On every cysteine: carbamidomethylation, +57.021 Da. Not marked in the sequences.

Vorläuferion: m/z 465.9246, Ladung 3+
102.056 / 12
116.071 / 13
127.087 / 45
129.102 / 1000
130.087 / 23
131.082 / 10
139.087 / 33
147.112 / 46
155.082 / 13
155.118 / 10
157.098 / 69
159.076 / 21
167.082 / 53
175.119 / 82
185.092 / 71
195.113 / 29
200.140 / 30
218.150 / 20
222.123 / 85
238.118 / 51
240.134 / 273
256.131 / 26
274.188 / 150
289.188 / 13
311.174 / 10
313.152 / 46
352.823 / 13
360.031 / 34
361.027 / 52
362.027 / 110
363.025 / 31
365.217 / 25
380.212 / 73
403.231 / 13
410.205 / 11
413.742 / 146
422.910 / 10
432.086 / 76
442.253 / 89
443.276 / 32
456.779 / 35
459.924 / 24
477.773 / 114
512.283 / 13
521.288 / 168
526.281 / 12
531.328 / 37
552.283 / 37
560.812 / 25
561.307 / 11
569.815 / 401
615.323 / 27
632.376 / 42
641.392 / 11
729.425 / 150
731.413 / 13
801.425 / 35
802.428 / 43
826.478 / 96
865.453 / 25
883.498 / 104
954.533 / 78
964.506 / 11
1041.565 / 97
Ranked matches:
- EKPSAGPPTKEVR [0.99]
Elemental formula: C60H102N18O20
Calculated monoisotopic mass: 1394.7518 Da
Precursor mass error: +0.1 ppm
Share of listed intensity explained: 60%
Cleavages seen: 12 of 12
Peaks accounted for:
ion	m/z
a1	102.06
internal-GP-28	127.09
internal-SA-28	131.08
internal-GP	155.08
internal-PS-28	157.10
internal-SA	159.08
internal-PS-18	167.08
y1	175.12
internal-PS	185.09
internal-PP	195.11
internal-PSA-18	238.12
b2-18	240.13
internal-PSA	256.13
y2	274.19
internal-PSAG	313.15
y6^2	365.22
y11^3	380.21
y3	403.23
internal-PSAGP	410.21
y7^2	413.74
y12^3	422.91
y8^2	442.25
parent-18^3	459.92
y9^2	477.77
y10-18^2	512.28
y10^2	521.29
y4	531.33
b6-18	552.28
y11-18^2	560.81
y11-17^2	561.31
y11^2	569.82
y5	632.38
y6	729.43
y7	826.48
b9	865.45
y8	883.50
y9	954.53
y10	1041.57

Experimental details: Sample origin: Homo sapiens. Sample conditions: material: ejaculated spermatozoa. Proteolysis was carried out with trypsin. Method used for fragmentation: HCD.